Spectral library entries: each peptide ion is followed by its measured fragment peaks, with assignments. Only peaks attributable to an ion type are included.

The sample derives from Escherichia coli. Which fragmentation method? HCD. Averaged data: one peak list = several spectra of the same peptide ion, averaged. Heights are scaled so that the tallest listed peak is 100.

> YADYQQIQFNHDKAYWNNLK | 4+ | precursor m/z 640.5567
207.114	100 = a2
251.105	60 = DY-CO internal
830.906	47 = y13-NH3++
235.109	37 = b2
895.958	36 = y14++
839.419	35 = y13++
951.477	31 = y15-NH3++
775.386	27 = y12++
959.989	22 = y15++
1015.507	21 = y16-NH3++
830.411	20 = y13-H2O++
674.369	20 = y5
908.468	19 = y7
292.131	19 = YQ internal
837.431	19 = y6
279.099	14 = DY internal
1036.565	13 = y8
488.288	13 = y4
407.159	11 = DYQ internal
1151.593	11 = y9
644.830	11 = y10++
257.126	11 = QQ internal
766.871	10 = y12-NH3++
887.444	10 = y14-NH3++
Match confidence: high, 99%

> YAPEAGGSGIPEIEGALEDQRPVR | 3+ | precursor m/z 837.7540
227.102	100 = PE internal
1026.030	91 = y20++
804.921	74 = y14++
199.108	69 = PE-CO internal
990.512	67 = y19++
655.402	44 = y5
175.119	35 = y1
759.721	32 = y22+++
1090.550	31 = y21++
207.113	24 = a2
962.000	22 = y18++
889.974	20 = y16++
1139.078	18 = y22++
328.203	18 = y5++
933.489	15 = y17++
355.161	14 = PEAG internal
235.108	13 = b2
371.239	12 = y3
197.128	10 = PV internal
691.872	10 = y12++
570.809	9 = y10++
315.166	8 = GSGI internal
242.150	8 = GAL internal
187.071	6 = EG internal
Match confidence: high, 99%

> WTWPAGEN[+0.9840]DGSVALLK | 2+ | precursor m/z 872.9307
159.092	100 = immonium W
1271.655	54 = y13
129.102	32 = y1-H2O
636.331	31 = y13++
288.134	21 = b2
270.124	19 = b2-H2O
456.203	18 = b3-H2O
729.372	18 = y14++
917.493	16 = y9
1103.566	16 = y11
147.113	15 = y1
687.444	14 = y7
802.469	13 = y8
1174.601	11 = y12
260.139	10 = a2
260.197	10 = y2
169.097	10 = PA internal
130.086	9 = y1-NH3
226.118	9 = PAG internal
199.180	8 = LL-CO internal
141.102	8 = PA-CO internal
444.318	7 = y4
227.175	6 = LL internal
Match confidence: high, 99%

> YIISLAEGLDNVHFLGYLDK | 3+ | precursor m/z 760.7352
249.160	100 = a2
136.076	94 = immonium Y
277.155	45 = b2
147.113	30 = y1
120.081	25 = immonium F
129.102	24 = y1-H2O
262.140	22 = y2
110.071	20 = immonium H
992.522	19 = y8
130.087	18 = y1-NH3
855.465	15 = y7
595.312	14 = y5
845.927	11 = y15++
375.225	11 = y3
708.395	11 = y6
201.088	10 = AE internal
199.181	10 = II-CO internal
258.109	9 = AEG internal
272.161	8 = SLA internal
185.129	8 = LA internal
102.055	8 = immonium E
1320.663	7 = y11
1490.773	7 = y13
233.165	7 = FL-CO internal
157.134	7 = LA-CO internal
173.092	7 = AE-CO internal
227.176	7 = II internal
261.159	6 = FL internal
1205.632	6 = y10
459.260	6 = b4-H2O
Match confidence: high, 99%